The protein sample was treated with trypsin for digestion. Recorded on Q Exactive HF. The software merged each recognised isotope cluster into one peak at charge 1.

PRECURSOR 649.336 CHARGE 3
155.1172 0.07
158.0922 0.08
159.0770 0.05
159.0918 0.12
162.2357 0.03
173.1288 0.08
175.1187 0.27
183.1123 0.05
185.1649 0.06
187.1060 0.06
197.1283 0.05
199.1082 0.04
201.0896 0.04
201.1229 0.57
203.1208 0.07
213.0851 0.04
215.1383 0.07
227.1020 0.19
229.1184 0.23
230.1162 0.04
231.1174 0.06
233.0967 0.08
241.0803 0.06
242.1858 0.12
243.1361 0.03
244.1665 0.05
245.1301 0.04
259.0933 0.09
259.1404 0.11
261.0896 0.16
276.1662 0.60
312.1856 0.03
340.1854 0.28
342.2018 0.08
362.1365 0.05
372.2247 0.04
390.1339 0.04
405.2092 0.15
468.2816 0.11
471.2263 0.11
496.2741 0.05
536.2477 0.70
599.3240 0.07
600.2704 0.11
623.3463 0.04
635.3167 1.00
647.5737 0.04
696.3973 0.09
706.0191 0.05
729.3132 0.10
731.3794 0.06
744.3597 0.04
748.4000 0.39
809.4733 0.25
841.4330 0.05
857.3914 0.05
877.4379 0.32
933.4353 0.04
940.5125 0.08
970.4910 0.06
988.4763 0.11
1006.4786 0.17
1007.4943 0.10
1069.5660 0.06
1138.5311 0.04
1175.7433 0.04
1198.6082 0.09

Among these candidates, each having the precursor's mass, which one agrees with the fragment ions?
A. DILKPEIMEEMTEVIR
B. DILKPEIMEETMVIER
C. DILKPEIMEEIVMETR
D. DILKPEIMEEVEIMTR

Select C (DILKPEIMEEIVMETR). The b and y ions that match come to 11 for A, 11 for B, 15 for C and 12 for D.

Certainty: firm
Fragment ions: 175.1187 (y1); 276.1662 (y2); 405.2092 (y3); 536.2477 (y4); 635.3167 (y5); 748.4000 (y6); 877.4379 (y7); 1006.4786 (y8); 229.1184 (b2); 342.2018 (b3); 696.3973 (b6); 809.4733 (b7); 940.5125 (b8); 1069.5660 (b9); 1198.6082 (b10); 158.0922 (y1-NH3); 259.1404 (y2-NH3); 731.3794 (y6-NH3); 988.4763 (y8-H2O); 340.1854 (b6-NH3++); 201.1229 (a2); 199.1082 (internal PE-CO); 203.1208 (internal VM-CO); 227.1020 (internal PE); 231.1174 (internal VM); 233.0967 (internal ME-CO); 241.0803 (internal EE-H2O); 242.1858 (internal LK); 245.1301 (internal IM); 259.0933 (internal EE); 261.0896 (internal ME); 362.1365 (internal MET); 390.1339 (internal MEE); 468.2816 (internal LKPE); 471.2263 (internal PEIM); 600.2704 (internal PEIME); 729.3132 (internal PEIMEE)